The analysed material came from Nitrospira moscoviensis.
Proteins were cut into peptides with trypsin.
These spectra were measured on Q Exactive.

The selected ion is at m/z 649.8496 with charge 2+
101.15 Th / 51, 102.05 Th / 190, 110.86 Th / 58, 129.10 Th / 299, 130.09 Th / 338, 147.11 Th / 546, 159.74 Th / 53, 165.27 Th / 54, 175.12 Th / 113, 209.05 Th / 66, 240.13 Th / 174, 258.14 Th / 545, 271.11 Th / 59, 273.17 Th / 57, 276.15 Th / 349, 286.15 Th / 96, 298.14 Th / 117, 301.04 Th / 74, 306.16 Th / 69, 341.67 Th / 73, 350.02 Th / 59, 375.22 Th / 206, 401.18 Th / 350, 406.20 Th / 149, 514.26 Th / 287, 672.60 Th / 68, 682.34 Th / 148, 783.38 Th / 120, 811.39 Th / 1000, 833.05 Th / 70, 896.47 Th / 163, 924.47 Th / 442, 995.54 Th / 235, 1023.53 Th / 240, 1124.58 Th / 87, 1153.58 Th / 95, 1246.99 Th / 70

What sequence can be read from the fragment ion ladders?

Precursor: m/z 649.8496; charge: 2+; neutral mass: 1297.685 Da.

Starting from water plus a proton (19.018), the y series reads from the C-terminus:
y1 147.11: +128.09 = K
y2 276.15: +129.04 = E
y3 375.22: +99.07 = V
Gap from the last y ion to MH+: 923.47 = a stretch of undetermined residues

Reading the b ions from the N-terminus, with a proton (1.007) as the start:
b2 286.15: +285.14 = possibly E + R, or V + W (order not shown)
b3 401.18: +115.03 = D
b4 514.26: +113.08 = L/I
b6 682.34: +168.08 = possibly A + P (order not shown)
b7 811.39: +129.05 = E
b8 924.47: +113.08 = L/I
Gap between the last b ion and the whole peptide (MH+, less water): 356.21 = a stretch of undetermined residues

Sequence with mass gaps: (285.14 Da)DL(168.08 Da)ELVEK. L is written for L/I.

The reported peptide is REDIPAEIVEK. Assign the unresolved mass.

285.14: RE, 285.144 by calculation
168.08: PA, 168.090 by calculation
Peptide mass: 1297.688 Da (calculated).

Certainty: almost certain, 99%
What each peak is:
m/z 102.05: imm. E
m/z 129.10: y1-H2O
m/z 130.09: y1-NH3
m/z 147.11: y1
m/z 258.14: y2-H2O
m/z 276.15: y2
m/z 286.15: b2
m/z 298.14: internal PAE
m/z 306.16: b5²⁺
m/z 341.67: b6²⁺
m/z 375.22: y3
m/z 401.18: b3
m/z 406.20: b7²⁺
m/z 514.26: b4
m/z 682.34: b6
m/z 811.39: b7
m/z 896.47: a8
m/z 924.47: b8
m/z 995.54: y9-H2O
m/z 1124.58: y10-H2O